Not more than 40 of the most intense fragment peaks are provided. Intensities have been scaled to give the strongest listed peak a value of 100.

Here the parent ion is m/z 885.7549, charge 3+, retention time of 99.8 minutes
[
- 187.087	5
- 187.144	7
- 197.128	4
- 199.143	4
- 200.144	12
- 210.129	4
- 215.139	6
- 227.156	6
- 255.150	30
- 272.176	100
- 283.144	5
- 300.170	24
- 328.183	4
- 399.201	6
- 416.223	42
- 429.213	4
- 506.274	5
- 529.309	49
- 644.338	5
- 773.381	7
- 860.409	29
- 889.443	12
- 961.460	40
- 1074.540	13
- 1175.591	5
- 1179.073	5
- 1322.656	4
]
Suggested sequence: WIEFDEEREVFTLTSEDLPSGR (confidence 99%)
Modifications: none
Elemental formula: C118H175N29O41
Theoretical neutral mass: 2654.2500 Da
Error: -2.7 ppm
Share of listed intensity explained: 79%
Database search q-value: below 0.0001
Order not fixed by the main ion series: W1-I2, F4-V10, P19-R22
Annotated peaks:
| m/z | ion |
|---|---|
| 272.176 | a2+ |
| 529.309 | y5+ |
| 416.223 | y4+ |
| 961.460 | y9+ |
| 860.409 | y8+ |
| 300.170 | b2+ |
| 1074.540 | y10+ |
| 773.381 | y7+ |
| 187.144 | int. TL-CO |
| 399.201 | y4-NH3+ |
| 215.139 | int. TL |
| 644.338 | y6+ |
| 1175.591 | y11+ |
| 1322.656 | y12+ |
| 197.128 | int. TL-H2O |
| 429.213 | b3+ |

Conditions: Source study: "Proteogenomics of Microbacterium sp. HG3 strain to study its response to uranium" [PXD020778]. The sample derives from Microbacterium sp. The digesting enzyme was trypsin. The experiment used Q Exactive HF as its mass spectrometer.